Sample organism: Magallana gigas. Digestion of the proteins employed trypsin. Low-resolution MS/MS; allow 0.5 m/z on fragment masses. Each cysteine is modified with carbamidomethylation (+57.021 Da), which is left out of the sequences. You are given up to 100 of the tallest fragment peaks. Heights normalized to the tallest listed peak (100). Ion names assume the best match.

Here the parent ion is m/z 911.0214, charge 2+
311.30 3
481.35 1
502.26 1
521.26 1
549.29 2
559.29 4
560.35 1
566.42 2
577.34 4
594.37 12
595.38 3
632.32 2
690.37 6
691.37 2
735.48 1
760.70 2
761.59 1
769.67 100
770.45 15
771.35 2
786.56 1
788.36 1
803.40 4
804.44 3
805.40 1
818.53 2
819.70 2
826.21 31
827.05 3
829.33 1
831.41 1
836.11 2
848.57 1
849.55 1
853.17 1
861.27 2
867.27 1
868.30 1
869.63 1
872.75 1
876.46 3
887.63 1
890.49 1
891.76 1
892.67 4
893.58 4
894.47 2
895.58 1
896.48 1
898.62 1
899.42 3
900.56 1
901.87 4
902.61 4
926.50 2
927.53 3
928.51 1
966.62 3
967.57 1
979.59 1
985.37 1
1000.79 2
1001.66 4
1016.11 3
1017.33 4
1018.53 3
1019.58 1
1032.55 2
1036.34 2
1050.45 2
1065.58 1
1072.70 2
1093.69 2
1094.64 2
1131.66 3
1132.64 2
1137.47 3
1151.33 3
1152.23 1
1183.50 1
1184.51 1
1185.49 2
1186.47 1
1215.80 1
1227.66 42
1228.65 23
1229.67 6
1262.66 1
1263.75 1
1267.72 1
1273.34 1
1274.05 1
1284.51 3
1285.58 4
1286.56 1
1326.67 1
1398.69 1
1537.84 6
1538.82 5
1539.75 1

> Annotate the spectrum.
559.29 (y7), 690.37 (y8 +M), 803.40 (y9 +I), 1227.66 (y13), 1537.84 (y16 +PNV), 769.67 (y16++), 826.21 (y17++ +L), 594.37 (b6), 691.37 (b7 +P), 1131.66 (b11), 899.42 (y10-NH3), 577.34 (b6-NH3), 1001.66 (b10-NH3), 560.35 (y7 13C), 595.38 (b6 13C), 900.56 (y10-NH3 13C), 1132.64 (b11 13C), 1228.65 (y13 13C), 1538.82 (y16 13C)

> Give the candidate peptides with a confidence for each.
{"AVLPNVPITLIMGGPGSGK": "confident, 99%"}

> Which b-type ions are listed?
b6, b7 and b11.